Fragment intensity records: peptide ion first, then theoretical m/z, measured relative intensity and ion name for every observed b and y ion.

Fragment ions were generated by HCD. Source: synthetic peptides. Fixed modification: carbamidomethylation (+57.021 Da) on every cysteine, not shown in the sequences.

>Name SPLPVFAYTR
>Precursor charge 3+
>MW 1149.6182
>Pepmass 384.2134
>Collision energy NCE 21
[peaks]
175.119 | 59 [y1]; 185.092 | 70 [b2]; 276.167 | 76 [y2];
298.176 | 210 [b3]; 329.171 | 104 [y5²⁺]; 395.229 | 328 [b4];
427.232 | 20 [y7²⁺]; 439.230 | 838 [y3]; 494.297 | 999 [b5];
510.267 | 885 [y4]; 641.366 | 416 [b6]; 657.336 | 248 [y5];
712.403 | 25 [b7]

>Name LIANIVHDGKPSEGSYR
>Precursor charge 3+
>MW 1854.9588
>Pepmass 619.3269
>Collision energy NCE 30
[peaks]
175.119 | 54 [y1]; 227.175 | 239 [b2]; 298.213 | 35 [b3];
398.185 | 225 [y7²⁺]; 412.255 | 58 [b4]; 482.236 | 66 [y4];
490.743 | 27 [y9²⁺]; 525.340 | 25 [b5]; 548.257 | 59 [y10²⁺];
611.278 | 42 [y5]; 616.786 | 259 [y11²⁺]; 666.321 | 246 [y12²⁺];
698.310 | 62 [y6]; 722.863 | 109 [y13²⁺]; 779.884 | 276 [y14²⁺];
795.363 | 314 [y7]; 815.403 | 999 [y15²⁺]; 871.945 | 104 [y16²⁺];
876.494 | 18 [b8]; 980.480 | 53 [y9]; 1061.610 | 41 [b10];
1095.506 | 53 [y10]; 1232.565 | 70 [y11]

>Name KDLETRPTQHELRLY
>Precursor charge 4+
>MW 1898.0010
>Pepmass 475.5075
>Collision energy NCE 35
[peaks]
182.081 | 999 [y1]; 244.129 | 52 [b2]; 295.165 | 78 [y2];
357.213 | 32 [b3]; 415.730 | 459 [y6²⁺]; 451.266 | 152 [y3];
471.256 | 885 [b8²⁺]; 471.925 | 413 [y11³⁺]; 486.256 | 53 [b4];
514.939 | 54 [y12³⁺]; 535.285 | 195 [b9²⁺]; 552.634 | 355 [y13³⁺];
564.350 | 967 [y4]; 578.809 | 117 [y9²⁺]; 590.976 | 684 [y14³⁺];
656.860 | 43 [y10²⁺]; 668.336 | 36 [b11²⁺]; 693.393 | 991 [y5];
707.383 | 429 [y11²⁺]; 771.905 | 798 [y12²⁺]; 828.447 | 54 [y13²⁺];
830.452 | 293 [y6]; 1156.611 | 34 [y9]

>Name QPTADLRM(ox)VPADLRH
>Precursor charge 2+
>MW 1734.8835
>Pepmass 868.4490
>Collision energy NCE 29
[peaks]
156.077 | 54 [y1]; 312.178 | 15 [y2]; 425.262 | 999 [y3];
513.230 | 21 [b5]; 612.338 | 280 [y10²⁺]; 708.379 | 66 [y6];
755.893 | 26 [y13²⁺]; 782.416 | 83 [b7]; 790.914 | 185 [b14²⁺];
804.420 | 20 [y14²⁺]; 807.447 | 25 [y7]; 1311.636 | 292 [b12]

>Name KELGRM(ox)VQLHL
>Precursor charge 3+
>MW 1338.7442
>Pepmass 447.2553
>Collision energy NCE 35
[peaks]
132.102 | 184 [y1]; 258.145 | 55 [b2]; 269.161 | 999 [y2];
292.679 | 22 [b5²⁺]; 371.229 | 35 [b3]; 382.245 | 129 [y3];
415.731 | 155 [b7²⁺]; 428.250 | 30 [b4]; 456.758 | 18 [y7²⁺];
479.761 | 279 [b8²⁺]; 485.269 | 156 [y8²⁺]; 510.303 | 240 [y4];
536.303 | 107 [b9²⁺]; 541.811 | 263 [y9²⁺]; 584.352 | 101 [b5];
604.832 | 23 [b10²⁺]; 606.332 | 321 [y10²⁺]; 609.372 | 76 [y5];
958.514 | 37 [b8]; 969.530 | 10 [y8]; 1071.598 | 27 [b9]

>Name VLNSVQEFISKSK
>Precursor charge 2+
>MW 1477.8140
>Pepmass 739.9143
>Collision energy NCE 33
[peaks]
147.113 | 227 [y1]; 213.160 | 859 [b2]; 234.145 | 413 [y2];
327.203 | 301 [b3]; 362.240 | 214 [y3]; 414.235 | 341 [b4];
449.272 | 761 [y4]; 513.303 | 60 [b5]; 533.301 | 97 [y9²⁺];
562.356 | 338 [y5]; 576.817 | 160 [y10²⁺]; 633.838 | 431 [y11²⁺];
641.362 | 62 [b6]; 690.380 | 316 [y12²⁺]; 709.424 | 483 [y6];
770.404 | 64 [b7]; 838.467 | 561 [y7]; 917.473 | 31 [b8];
966.525 | 999 [y8]; 1030.557 | 31 [b9]; 1065.594 | 445 [y9];
1152.626 | 537 [y10]; 1266.669 | 741 [y11]; 1379.753 | 23 [y12]

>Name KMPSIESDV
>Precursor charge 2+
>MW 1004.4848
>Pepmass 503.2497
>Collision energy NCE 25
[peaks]
118.086 | 440 [y1]; 233.113 | 409 [y2]; 260.143 | 283 [b2];
279.159 | 6 [b5²⁺]; 320.145 | 183 [y3]; 343.681 | 68 [b6²⁺];
357.195 | 35 [b3]; 387.197 | 31 [b7²⁺]; 444.228 | 65 [b4];
444.710 | 50 [b8²⁺]; 449.188 | 103 [y4]; 557.312 | 301 [b5];
562.272 | 26 [y5]; 649.304 | 30 [y6]; 686.354 | 341 [b6];
746.357 | 372 [y7]; 773.386 | 226 [b7]; 877.397 | 7 [y8];
888.413 | 999 [b8]

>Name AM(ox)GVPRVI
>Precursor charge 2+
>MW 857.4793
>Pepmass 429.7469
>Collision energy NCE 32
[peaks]
132.102 | 12 [y1]; 219.080 | 128 [b2]; 231.170 | 6 [y2];
242.666 | 49 [y4²⁺]; 276.101 | 128 [b3]; 292.200 | 2 [y5²⁺];
314.665 | 3 [b6²⁺]; 375.170 | 13 [b4]; 387.271 | 21 [y3];
394.228 | 17 [y7²⁺]; 484.324 | 796 [y4]; 583.393 | 71 [y5];
628.324 | 6 [b6]; 640.414 | 999 [y6]; 727.392 | 5 [b7];
787.449 | 15 [y7]

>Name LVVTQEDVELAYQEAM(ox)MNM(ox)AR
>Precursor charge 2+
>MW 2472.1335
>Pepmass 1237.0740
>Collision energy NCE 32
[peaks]
175.119 | 155 [y1]; 213.160 | 999 [b2]; 246.156 | 107 [y2];
312.228 | 364 [b3]; 393.191 | 106 [y3]; 413.276 | 205 [b4];
541.334 | 112 [b5]; 670.377 | 173 [b6]; 856.347 | 343 [y7];
884.472 | 194 [b8]; 1013.515 | 198 [b9]; 1113.449 | 499 [y9];
1276.512 | 674 [y10]; 1347.549 | 712 [y11]; 1460.633 | 194 [y12];
1589.676 | 161 [y13]

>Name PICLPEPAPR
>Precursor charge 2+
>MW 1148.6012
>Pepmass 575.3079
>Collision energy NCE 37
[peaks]
175.119 | 10 [y1]; 211.144 | 272 [b2]; 272.172 | 70 [y2];
333.682 | 27 [y6²⁺]; 371.175 | 545 [b3]; 440.262 | 644 [y4];
484.259 | 29 [b4]; 569.304 | 13 [y5]; 666.357 | 999 [y6];
710.354 | 9 [b6]; 779.441 | 236 [y7]; 939.472 | 752 [y8];
1052.556 | 147 [y9]

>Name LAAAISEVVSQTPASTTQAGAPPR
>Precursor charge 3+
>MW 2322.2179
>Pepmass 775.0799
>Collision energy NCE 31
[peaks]
175.119 | 266 [y1]; 185.128 | 374 [b2]; 256.166 | 389 [b3];
327.203 | 470 [b4]; 369.224 | 999 [y3]; 440.287 | 179 [b5];
497.283 | 577 [y5]; 568.320 | 408 [y6]; 577.302 | 420 [y12²⁺];
627.826 | 70 [y13²⁺]; 656.361 | 142 [b7]; 696.379 | 274 [y7];
755.430 | 229 [b8]; 797.426 | 235 [y8]; 854.498 | 120 [b9];
898.474 | 156 [y9]; 985.506 | 247 [y10]; 1034.537 | 98 [y21²⁺];
1056.543 | 159 [y11]; 1153.596 | 823 [y12]; 1170.636 | 90 [b12];
1254.644 | 108 [y13]

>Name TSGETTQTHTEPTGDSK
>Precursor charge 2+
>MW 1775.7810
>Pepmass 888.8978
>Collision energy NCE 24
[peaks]
234.145 | 900 [y2]; 349.172 | 37 [y3]; 375.151 | 110 [b4];
406.193 | 129 [y4]; 476.199 | 85 [b5]; 507.241 | 29 [y5];
577.246 | 51 [b6]; 604.294 | 999 [y6]; 651.302 | 106 [y12²⁺];
701.826 | 259 [y13²⁺]; 705.305 | 105 [b7]; 733.336 | 231 [y7];
766.347 | 77 [y14²⁺]; 772.329 | 103 [b15²⁺]; 794.858 | 654 [y15²⁺];
806.353 | 84 [b8]; 815.845 | 81 [b16²⁺]; 834.384 | 343 [y8];
838.374 | 175 [y16²⁺]; 943.412 | 202 [b9]; 971.443 | 359 [y9];
1044.459 | 173 [b10]; 1072.491 | 351 [y10]; 1173.502 | 686 [b11];
1200.549 | 148 [y11]; 1301.597 | 168 [y12]; 1371.602 | 70 [b13];
1402.645 | 120 [y13]; 1543.651 | 661 [b15]

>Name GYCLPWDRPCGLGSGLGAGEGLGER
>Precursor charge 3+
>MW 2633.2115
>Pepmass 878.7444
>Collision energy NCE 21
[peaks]
175.119 | 17 [y1]; 221.092 | 31 [b2]; 361.183 | 35 [y3];
381.123 | 357 [b3]; 494.207 | 145 [b4]; 508.262 | 10 [y11²⁺];
531.289 | 37 [y5]; 580.289 | 32 [y13²⁺]; 591.260 | 19 [b5];
660.331 | 25 [y6]; 665.341 | 14 [y15²⁺]; 717.353 | 95 [y7];
738.332 | 44 [b12²⁺]; 766.842 | 21 [b13²⁺]; 788.390 | 45 [y8];
793.883 | 42 [y17²⁺]; 810.358 | 33 [b14²⁺]; 838.869 | 40 [b15²⁺];
845.411 | 189 [y9]; 871.934 | 61 [y18²⁺]; 892.366 | 10 [b7];
895.411 | 97 [b16²⁺]; 923.922 | 45 [b17²⁺]; 958.495 | 20 [y10];
959.440 | 46 [b18²⁺]; 987.951 | 13 [b19²⁺]; 1015.517 | 39 [y11];
1022.487 | 53 [y20²⁺]; 1048.467 | 24 [b8]; 1071.013 | 999 [y21²⁺];
1102.549 | 26 [y12]; 1127.555 | 140 [y22²⁺]; 1145.520 | 9 [b9];
1159.570 | 47 [y13]; 1207.571 | 60 [y23²⁺]; 1475.656 | 14 [b12]

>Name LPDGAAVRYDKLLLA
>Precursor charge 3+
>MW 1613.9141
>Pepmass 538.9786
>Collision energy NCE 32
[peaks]
203.139 | 552 [y2]; 211.144 | 171 [b2]; 316.223 | 62 [y3];
326.171 | 43 [b3]; 383.193 | 14 [b4]; 429.307 | 12 [y4];
496.300 | 20 [y8²⁺]; 529.767 | 24 [b10²⁺]; 557.402 | 38 [y5];
581.353 | 80 [y10²⁺]; 593.814 | 782 [b11²⁺]; 616.872 | 44 [y11²⁺];
645.382 | 658 [y12²⁺]; 650.356 | 999 [b12²⁺]; 702.896 | 892 [y13²⁺];
706.898 | 469 [b13²⁺]; 751.422 | 711 [y14²⁺]; 991.594 | 14 [y8];
1186.621 | 89 [b11]; 1289.758 | 15 [y12]; 1299.706 | 35 [b12]